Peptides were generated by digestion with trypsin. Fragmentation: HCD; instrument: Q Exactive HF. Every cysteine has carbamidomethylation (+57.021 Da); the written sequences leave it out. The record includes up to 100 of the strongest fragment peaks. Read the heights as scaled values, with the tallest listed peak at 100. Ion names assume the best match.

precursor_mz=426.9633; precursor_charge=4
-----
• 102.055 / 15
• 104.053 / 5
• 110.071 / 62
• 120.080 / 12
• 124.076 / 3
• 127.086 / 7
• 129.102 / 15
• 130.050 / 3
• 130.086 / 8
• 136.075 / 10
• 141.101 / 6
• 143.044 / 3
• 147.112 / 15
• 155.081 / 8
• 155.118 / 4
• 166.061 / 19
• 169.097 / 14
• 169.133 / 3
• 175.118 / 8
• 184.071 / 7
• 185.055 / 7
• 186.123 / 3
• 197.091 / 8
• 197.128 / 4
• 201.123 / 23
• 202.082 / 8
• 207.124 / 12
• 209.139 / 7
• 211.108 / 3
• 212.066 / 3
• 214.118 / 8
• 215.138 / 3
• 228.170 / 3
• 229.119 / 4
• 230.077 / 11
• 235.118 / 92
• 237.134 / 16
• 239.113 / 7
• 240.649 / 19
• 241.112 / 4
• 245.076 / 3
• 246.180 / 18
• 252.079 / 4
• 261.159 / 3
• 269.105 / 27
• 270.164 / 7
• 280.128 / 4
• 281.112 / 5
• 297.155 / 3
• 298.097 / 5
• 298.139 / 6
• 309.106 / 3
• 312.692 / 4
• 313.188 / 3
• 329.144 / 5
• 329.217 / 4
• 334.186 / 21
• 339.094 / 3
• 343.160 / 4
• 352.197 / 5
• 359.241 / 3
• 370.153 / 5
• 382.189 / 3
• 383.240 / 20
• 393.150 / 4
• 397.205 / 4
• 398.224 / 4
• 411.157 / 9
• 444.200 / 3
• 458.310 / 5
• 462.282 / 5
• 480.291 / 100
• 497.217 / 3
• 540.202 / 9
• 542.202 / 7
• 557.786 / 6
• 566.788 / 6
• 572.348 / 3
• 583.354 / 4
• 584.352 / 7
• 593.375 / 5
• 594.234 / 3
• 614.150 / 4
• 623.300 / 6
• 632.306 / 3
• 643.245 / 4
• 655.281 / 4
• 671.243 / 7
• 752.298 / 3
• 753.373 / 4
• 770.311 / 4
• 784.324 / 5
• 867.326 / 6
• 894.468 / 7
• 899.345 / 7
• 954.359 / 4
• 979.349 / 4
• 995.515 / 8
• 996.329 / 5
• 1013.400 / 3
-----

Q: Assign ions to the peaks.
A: 147.112 = y1, 246.180 = y2, 383.240 = y3, 480.291 = y4, 240.649 = y4++, 593.375 = y5, 894.468 = y8, 995.515 = y9, 566.788 = y10++, 632.306 = y11++, 214.118 = b2, 329.144 = b3, 129.102 = y1-H2O, 130.086 = y1-NH3, 228.170 = y2-H2O, 462.282 = y4-H2O, 557.786 = y10-H2O++, 623.300 = y11-H2O++, 197.091 = b2-NH3, 186.123 = a2, 334.186 = int. PHV, 343.160 = int. NDI, 370.153 = int. MHT, 382.189 = int. IMH, 497.217 = int. DIMH, 102.055 = imm(E), 104.053 = imm(M), 110.071 = imm(H)

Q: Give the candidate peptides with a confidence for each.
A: VNDIMHTGDEIPHVK (confidence 0.99)